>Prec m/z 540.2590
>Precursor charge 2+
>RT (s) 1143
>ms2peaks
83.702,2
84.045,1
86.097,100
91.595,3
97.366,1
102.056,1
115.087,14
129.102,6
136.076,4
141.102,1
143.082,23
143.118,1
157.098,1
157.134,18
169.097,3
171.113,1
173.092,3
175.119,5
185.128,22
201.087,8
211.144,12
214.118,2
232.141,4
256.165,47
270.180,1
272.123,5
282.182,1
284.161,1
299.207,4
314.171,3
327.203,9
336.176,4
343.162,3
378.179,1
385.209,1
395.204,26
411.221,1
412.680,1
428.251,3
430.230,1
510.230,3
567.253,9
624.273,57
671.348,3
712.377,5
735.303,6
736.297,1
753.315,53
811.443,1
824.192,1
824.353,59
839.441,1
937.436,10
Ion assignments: immonium E-H2O at 84.045 | immonium L/I at 86.097 | immonium E at 102.056 | a2 at 115.087 | immonium Y at 136.076 | b2 at 143.082 | internal-AL-CO at 157.134 | internal-AE-CO at 173.092 | y1 at 175.119 | internal-AL at 185.128 | internal-AE at 201.087 | y2 at 232.141 | b3 at 256.165 | a4 at 299.207 | internal-LAE at 314.171 | b4 at 327.203 | y3-NH3 at 378.179 | internal-ALAE at 385.209 | y3 at 395.204 | y8 2+ at 412.680 | y4 at 510.230 | y5 at 567.253 | y6 at 624.273 | y7-H2O at 735.303 | y7 at 753.315 | y8 at 824.353 | y9 at 937.436
Best candidate: AALAEGGDYGR
Chance of being right: 99%
Other possibilities: none
Elemental formula: C45H70N14O17 | Precursor mass error: -0.8 ppm | Cleavages seen: 9 of 10 | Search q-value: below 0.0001 | Source protein: Arginine--tRNA ligase (argS, A1B373) | Protein positions: 105-115 | Order not shown by the fragments: none

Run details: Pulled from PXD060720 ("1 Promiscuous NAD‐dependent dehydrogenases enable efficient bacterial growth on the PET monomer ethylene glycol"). Sample species: Paracoccus denitrificans SD1. Proteins were proteolysed with trypsin. Setup: Orbitrap Exploris 480, HCD.